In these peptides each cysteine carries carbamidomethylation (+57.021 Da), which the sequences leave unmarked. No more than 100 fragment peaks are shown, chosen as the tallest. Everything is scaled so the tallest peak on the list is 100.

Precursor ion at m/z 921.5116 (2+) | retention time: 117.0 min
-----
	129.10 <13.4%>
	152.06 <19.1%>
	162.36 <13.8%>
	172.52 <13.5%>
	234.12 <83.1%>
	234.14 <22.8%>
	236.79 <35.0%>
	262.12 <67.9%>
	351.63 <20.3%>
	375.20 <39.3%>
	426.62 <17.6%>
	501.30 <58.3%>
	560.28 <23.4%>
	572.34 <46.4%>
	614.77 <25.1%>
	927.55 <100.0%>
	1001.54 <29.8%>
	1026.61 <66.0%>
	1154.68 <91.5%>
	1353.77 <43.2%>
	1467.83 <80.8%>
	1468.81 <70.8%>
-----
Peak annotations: 129.10 y1-H2O, 234.12 a2, 234.14 y2, 262.12 b2, 375.20 b3, 501.30 y5, 560.28 b5, 572.34 y6, 927.55 y9, 1026.61 y10, 1154.68 y11, 1353.77 y13, 1467.83 y14
Matches:
  NFINAQQVIELAGPLSK: 0.99
Modified residues: none | Formula: C83H136N22O25 | Intensity explained: 75% | Backbone bonds with an ion: 10 of 16 | Neutral mass: 1841.009 Da

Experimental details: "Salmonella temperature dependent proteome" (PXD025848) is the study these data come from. The sample under study is from Salmonella enterica subsp. enterica serovar Typhimurium str. 14028S. Cleavage enzyme: trypsin. Instrument = Q Exactive.